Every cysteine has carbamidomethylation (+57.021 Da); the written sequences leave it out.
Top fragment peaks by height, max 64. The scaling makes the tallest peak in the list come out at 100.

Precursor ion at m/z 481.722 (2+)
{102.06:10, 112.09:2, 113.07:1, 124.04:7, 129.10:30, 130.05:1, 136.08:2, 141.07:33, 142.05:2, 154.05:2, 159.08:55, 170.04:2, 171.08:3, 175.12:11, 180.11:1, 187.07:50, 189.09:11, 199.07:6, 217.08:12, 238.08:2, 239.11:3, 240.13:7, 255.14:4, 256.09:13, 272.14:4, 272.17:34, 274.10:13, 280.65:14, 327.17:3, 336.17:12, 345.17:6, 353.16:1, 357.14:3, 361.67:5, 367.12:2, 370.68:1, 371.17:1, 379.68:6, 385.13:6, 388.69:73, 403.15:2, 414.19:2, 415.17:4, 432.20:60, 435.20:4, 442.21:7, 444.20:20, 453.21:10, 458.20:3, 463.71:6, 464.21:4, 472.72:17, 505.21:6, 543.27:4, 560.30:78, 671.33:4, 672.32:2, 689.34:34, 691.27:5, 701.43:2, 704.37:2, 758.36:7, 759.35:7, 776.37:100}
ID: GESEKCPR (0.99)
PTMs: only the fixed ones
Formula: C37H63N13O15S
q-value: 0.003
Protein: Cysteine and glycine-rich protein 3 (CSRP3, P50461)
Organism: Homo sapiens
Precursor neutral mass: 961.429 Da
Cleavage: one end was not made by the enzyme
Assigned peaks: [(102.06, "imm. E"), (112.09, "imm. R-NH3"), (159.08, "a2"), (175.12, "y1"), (187.07, "b2"), (189.09, "ES-CO internal"), (199.07, "ES-H2O internal"), (217.08, "ES internal"), (255.14, "y2-NH3"), (256.09, "b3-H2O"), (272.14, "y4-NH3^2+"), (272.17, "y2"), (274.10, "b3"), (280.65, "y4^2+"), (336.17, "y5-H2O^2+"), (345.17, "y5^2+"), (379.68, "y6-H2O^2+"), (385.13, "b4-H2O"), (388.69, "y6^2+"), (403.15, "b4"), (414.19, "y3-H2O"), (415.17, "y3-NH3"), (432.20, "y3"), (444.20, "y7-H2O^2+"), (453.21, "y7^2+"), (472.72, "precursor-H2O^2+"), (505.21, "SEKC internal"), (543.27, "y4-NH3"), (560.30, "y4"), (671.33, "y5-H2O"), (672.32, "y5-NH3"), (689.34, "y5"), (691.27, "b6"), (758.36, "y6-H2O"), (759.35, "y6-NH3"), (776.37, "y6")]

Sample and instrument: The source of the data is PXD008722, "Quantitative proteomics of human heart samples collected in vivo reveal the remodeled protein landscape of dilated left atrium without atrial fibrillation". The sample is from Homo sapiens. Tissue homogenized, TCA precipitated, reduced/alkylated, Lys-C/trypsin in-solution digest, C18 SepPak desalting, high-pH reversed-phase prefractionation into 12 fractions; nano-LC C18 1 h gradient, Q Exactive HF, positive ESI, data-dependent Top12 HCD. Sample conditions: material: right atrium biopsy; clinical group: mitral valve regurgitation; fraction: 8. Proteolysis was carried out with trypsin. Precursors were fragmented using HCD.